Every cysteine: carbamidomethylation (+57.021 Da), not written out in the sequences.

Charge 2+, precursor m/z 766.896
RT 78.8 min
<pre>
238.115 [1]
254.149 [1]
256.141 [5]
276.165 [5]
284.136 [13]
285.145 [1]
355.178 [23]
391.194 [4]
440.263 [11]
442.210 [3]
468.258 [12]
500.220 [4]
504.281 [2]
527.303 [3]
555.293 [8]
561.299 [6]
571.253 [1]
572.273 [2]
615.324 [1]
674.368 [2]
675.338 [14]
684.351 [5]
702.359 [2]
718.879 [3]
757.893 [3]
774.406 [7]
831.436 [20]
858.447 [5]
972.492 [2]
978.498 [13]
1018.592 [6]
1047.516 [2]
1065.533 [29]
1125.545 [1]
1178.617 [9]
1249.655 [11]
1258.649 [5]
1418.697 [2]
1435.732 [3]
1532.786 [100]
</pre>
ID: PWAISFGVNAVDTR
How sure: confident
Mods: none
Chemical formula: C70H105N19O20
Bond coverage: 11 of 13
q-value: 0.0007
Precursor neutral mass: 1531.777 Da
Residues whose order the peaks leave open: A10-V11, T13-R14
Annotation: a2 at 256.141; y2 at 276.165; b2 at 284.136; b3 at 355.178; y3 at 391.194; a4 at 440.263; b4 at 468.258; b5 at 555.293; y5 at 561.299; a6 at 674.368; y6 at 675.338; b6-18 at 684.351; b6 at 702.359; p-18^2+ at 757.893; y7 at 774.406; y8 at 831.436; b8 at 858.447; b9 at 972.492; y9 at 978.498; y10-18 at 1047.516; y10 at 1065.533; y11 at 1178.617; y12 at 1249.655; y13-17 at 1418.697; y13 at 1435.732; p at 1532.786

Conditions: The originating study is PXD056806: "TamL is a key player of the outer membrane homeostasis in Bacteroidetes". The sample material stems from Flavobacterium johnsoniae. Sample details: medium: CYE medium. Digestion enzyme: trypsin. Measurements were performed with timsTOF Pro as the instrument.